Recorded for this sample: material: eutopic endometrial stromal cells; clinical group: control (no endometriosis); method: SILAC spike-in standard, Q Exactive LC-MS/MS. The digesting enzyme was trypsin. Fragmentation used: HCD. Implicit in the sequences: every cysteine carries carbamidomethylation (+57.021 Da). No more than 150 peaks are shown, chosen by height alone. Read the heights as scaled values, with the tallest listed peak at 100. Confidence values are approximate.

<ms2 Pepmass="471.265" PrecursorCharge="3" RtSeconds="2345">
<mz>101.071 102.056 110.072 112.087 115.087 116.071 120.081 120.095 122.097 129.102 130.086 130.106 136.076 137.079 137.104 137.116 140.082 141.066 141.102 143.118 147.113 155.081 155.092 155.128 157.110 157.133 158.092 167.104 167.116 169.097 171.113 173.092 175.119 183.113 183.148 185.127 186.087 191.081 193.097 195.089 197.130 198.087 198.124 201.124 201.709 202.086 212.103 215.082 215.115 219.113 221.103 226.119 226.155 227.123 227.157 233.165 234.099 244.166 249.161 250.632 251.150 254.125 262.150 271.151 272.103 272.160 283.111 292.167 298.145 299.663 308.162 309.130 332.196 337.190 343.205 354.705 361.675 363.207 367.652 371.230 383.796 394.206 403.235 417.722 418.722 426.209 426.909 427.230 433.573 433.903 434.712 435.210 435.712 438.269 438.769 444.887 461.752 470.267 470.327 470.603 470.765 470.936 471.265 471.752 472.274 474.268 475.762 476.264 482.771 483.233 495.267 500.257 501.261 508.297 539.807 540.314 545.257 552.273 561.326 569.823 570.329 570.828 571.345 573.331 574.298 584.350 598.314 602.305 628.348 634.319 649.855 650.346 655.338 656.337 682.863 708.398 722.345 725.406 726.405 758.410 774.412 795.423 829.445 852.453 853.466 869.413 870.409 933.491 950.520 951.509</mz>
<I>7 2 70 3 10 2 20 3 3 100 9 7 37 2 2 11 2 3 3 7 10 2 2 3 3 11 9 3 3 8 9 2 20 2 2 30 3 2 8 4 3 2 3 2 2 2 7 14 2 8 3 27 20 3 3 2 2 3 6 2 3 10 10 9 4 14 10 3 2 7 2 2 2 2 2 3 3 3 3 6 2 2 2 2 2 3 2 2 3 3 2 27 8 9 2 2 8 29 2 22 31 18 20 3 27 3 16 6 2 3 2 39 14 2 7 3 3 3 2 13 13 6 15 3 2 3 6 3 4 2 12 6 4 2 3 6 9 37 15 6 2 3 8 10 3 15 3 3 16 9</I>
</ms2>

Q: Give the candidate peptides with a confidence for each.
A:
  IGYKPQPKPNNR | very strong, 99%

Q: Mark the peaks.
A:
  101.071 imm(Q)
  112.087 imm(R-NH3)
  136.076 imm(Y)
  137.079 imm(Y) iso1
  143.118 a2
  157.110 y1-H2O
  158.092 y1-NH3
  171.113 b2
  175.119 y1
  250.632 y4++
  271.151 y2-H2O
  363.207 y6++
  427.230 y7++
  433.573 y11+++
  471.265 parent+++
  475.762 y8++
  476.264 y8++ iso1
  483.233 y4-NH3
  500.257 y4
  501.261 y4 iso1
  539.807 y9++
  540.314 y9++ iso1
  628.348 y5
  649.855 y11++
  725.406 y6
  726.405 y6 iso1
  933.491 y8-NH3
  950.520 y8